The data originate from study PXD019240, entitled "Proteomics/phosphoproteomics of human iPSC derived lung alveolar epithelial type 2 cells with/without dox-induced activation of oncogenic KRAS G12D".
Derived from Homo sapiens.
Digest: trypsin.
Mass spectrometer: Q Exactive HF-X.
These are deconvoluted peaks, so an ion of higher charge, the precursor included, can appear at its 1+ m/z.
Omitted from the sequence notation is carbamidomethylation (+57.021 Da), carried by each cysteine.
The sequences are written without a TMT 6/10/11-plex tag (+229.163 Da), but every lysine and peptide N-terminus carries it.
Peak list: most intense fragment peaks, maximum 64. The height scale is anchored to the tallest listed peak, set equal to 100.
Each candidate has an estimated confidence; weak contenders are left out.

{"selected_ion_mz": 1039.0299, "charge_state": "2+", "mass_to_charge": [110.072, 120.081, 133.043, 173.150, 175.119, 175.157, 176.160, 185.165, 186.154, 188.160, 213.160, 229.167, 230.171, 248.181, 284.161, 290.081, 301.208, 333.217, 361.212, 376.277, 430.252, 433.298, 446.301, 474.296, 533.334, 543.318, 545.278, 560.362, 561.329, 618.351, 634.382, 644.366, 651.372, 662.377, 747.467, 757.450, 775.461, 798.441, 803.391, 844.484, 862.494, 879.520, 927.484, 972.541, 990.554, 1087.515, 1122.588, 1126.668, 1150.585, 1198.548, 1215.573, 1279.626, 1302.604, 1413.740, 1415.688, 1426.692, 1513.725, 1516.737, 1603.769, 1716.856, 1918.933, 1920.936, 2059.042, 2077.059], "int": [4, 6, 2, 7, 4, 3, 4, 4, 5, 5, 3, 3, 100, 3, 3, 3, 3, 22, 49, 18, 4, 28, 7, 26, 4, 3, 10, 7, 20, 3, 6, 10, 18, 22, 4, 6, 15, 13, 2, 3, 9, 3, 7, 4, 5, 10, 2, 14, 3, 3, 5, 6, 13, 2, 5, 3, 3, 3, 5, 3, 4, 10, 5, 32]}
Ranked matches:
- MLSTLSQCEFSMGK, probability 0.99
Explained intensity: 82% | Taxon: Homo sapiens | Precursor neutral mass: 2076.045 Da | Order not fixed by the main ion series: none
Peak assignments:
mz,ion
120.081,immonium F
133.043,immonium C(cam)
230.171,whole tag
290.081,internal CE
333.217,a1
361.212,b1
376.277,y1
433.298,y2
446.301,a2
474.296,b2
533.334,a3
543.318,b3-H2O
561.329,b3
634.382,a4
644.366,b4-H2O
651.372,y4
662.377,b4
747.467,a5
757.450,b5-H2O
775.461,b5
798.441,y5
844.484,b6-H2O
862.494,b6
927.484,y6
972.541,b7-H2O
990.554,b7
1087.515,y7
1122.588,a8
1150.585,b8
1198.548,y8-NH3
1215.573,y8
1279.626,b9
1302.604,y9
1415.688,y10
1426.692,b10
1513.725,b11
1516.737,y11
1603.769,y12
1716.856,y13
2077.059,precursor